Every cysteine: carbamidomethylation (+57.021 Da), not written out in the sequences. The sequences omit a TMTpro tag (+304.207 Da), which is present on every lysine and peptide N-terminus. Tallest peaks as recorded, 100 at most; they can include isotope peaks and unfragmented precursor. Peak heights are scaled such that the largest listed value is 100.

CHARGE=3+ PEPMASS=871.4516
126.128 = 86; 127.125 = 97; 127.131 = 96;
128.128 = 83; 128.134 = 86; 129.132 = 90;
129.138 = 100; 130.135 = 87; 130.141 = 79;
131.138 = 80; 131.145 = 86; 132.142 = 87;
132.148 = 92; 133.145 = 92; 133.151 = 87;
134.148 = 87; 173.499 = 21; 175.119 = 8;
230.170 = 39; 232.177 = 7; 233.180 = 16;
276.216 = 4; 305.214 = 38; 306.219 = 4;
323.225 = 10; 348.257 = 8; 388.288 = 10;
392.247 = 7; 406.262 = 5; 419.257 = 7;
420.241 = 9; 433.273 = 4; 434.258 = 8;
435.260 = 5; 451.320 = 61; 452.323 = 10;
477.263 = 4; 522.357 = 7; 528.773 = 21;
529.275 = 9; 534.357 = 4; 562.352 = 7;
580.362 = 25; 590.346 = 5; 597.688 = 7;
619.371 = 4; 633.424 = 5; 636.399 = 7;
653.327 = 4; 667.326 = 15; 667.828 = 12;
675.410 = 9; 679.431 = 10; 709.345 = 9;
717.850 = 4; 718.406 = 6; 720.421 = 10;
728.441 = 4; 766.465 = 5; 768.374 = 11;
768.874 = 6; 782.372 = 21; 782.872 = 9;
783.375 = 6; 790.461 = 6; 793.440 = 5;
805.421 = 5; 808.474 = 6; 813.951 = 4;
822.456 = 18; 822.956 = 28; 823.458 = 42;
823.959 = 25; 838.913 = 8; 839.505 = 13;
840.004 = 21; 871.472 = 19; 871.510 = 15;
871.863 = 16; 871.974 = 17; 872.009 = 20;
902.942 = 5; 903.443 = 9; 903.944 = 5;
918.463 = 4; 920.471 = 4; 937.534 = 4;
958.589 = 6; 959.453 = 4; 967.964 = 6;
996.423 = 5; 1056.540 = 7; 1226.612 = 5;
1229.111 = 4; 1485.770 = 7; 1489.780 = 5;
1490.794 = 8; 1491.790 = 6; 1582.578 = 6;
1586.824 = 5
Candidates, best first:
- VRDHEDYNTELQEVEK | very strong
Chemical formula: C100[13C]14H180N26[15N]4O39
Calculated monoisotopic mass: 2611.3375 Da
Share of listed intensity explained: 75%
Cleavages seen: 10 of 15
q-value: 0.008
Fragment annotation: 451.320 -> y1, 580.362 -> y2, 679.431 -> y3, 808.474 -> y4, 675.410 -> b3, 1056.540 -> b6, 528.773 -> b6^2+, 667.326 -> b8^2+, 717.850 -> b9^2+, 782.372 -> b10^2+, 838.913 -> b11^2+, 902.942 -> b12^2+, 562.352 -> y2-H2O, 790.461 -> y4-H2O, 305.214 -> tag ion, 126.128 -> tag reporter, 127.125 -> tag reporter, 127.131 -> tag reporter, 128.128 -> tag reporter, 128.134 -> tag reporter, 129.132 -> tag reporter, 129.138 -> tag reporter, 130.135 -> tag reporter, 130.141 -> tag reporter, 131.138 -> tag reporter, 131.145 -> tag reporter, 132.142 -> tag reporter, 132.148 -> tag reporter, 133.145 -> tag reporter, 133.151 -> tag reporter, 134.148 -> tag reporter, 306.219 -> tag ion iso1, 452.323 -> y1 iso1, 529.275 -> b6^2+ iso1, 667.828 -> b8^2+ iso1, 782.872 -> b10^2+ iso1, 783.375 -> b10^2+ iso2, 903.443 -> b12^2+ iso1, 903.944 -> b12^2+ iso2

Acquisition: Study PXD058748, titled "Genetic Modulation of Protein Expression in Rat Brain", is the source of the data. Sample from Rattus norvegicus. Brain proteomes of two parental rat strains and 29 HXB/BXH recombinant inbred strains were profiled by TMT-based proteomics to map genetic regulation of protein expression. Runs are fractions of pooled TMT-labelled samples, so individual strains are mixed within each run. Experimental condition: material: whole brain. The proteins had been digested by trypsin. Tandem mass spectra were obtained on Orbitrap Fusion by means of HCD fragmentation.